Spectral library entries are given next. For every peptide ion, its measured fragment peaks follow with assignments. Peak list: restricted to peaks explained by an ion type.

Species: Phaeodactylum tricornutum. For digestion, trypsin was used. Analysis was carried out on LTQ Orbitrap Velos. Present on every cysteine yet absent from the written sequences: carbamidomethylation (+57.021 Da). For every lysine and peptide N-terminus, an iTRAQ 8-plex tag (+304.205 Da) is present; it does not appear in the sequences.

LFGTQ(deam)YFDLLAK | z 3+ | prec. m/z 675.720
136.075,17 "imm(Y)";
263.102,6 "internal-FD";
305.211,5 "tag ion";
318.221,7 "y3 2+";
376.186,2 "internal-FDL";
418.293,14 "b1";
426.165,12 "internal-YFD";
451.316,55 "y1";
522.352,100 "y2";
565.362,9 "b2";
635.436,40 "y3";
723.436,6 "b4";
748.519,6 "y4";
852.473,32 "b5";
863.545,10 "y5";
1015.536,25 "b6";
1162.599,4 "b7";
1277.631,72 "b8";
1390.716,27 "b9"
Conf.: firm, 99%

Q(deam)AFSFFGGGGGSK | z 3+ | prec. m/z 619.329
172.072,13 "internal-GGG";
205.096,13 "internal-FG";
229.094,7 "internal-GGGG";
269.678,10 "y2 2+";
289.182,12 "y3-H2O 2+";
298.186,6 "y3 2+";
305.209,24 "tag ion";
317.693,14 "y4-H2O 2+";
346.204,11 "y5-H2O 2+";
355.209,7 "y5 2+";
374.713,11 "y6-H2O 2+";
403.227,7 "y7-H2O 2+";
434.252,47 "b1";
451.314,67 "y1";
485.764,11 "y8 2+";
505.289,58 "b2";
538.347,38 "y2";
595.368,37 "y3";
624.363,13 "a3";
652.362,33 "b3";
709.412,27 "y5";
721.379,93 "b4-H2O";
739.389,82 "b4";
766.433,40 "y6";
823.453,93 "y7";
858.462,28 "a5";
868.446,49 "b5-H2O";
886.458,100 "b5";
970.527,17 "y8";
1005.534,9 "a6";
1033.532,20 "b6";
1090.555,14 "b7"
Conf.: firm, 99%

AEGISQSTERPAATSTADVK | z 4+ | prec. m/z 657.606
275.694,9 "y2 2+";
288.119,4 "internal-TAD";
305.209,7 "tag ion";
376.245,4 "b1";
451.314,100 "y1";
505.290,4 "b2";
550.384,33 "y2";
562.310,19 "b3";
647.400,4 "y3-H2O";
665.409,49 "y3";
675.396,18 "b4";
682.359,8 "b10 2+";
736.446,15 "y4";
762.433,6 "b5";
766.399,5 "b12 2+";
801.921,18 "b13 2+";
802.421,26 "b13 2+ isotope";
837.493,4 "y5";
843.440,7 "b14-H2O 2+";
852.445,24 "b14 2+";
852.945,30 "b14 2+ isotope";
869.465,4 "y14 2+";
886.955,12 "b15-H2O 2+";
887.456,22 "b15-NH3 2+";
895.961,15 "b15 2+";
896.461,23 "b15 2+ isotope";
924.980,5 "y15-NH3 2+";
937.478,13 "b16-H2O 2+";
937.981,22 "b16-NH3 2+";
946.485,11 "b16 2+";
946.986,19 "b16 2+ isotope";
977.518,5 "b7";
982.002,5 "b17 2+";
982.504,10 "b17 2+ isotope";
1039.515,33 "b18 2+";
1040.017,65 "b18 2+ isotope"
Conf.: firm, 99%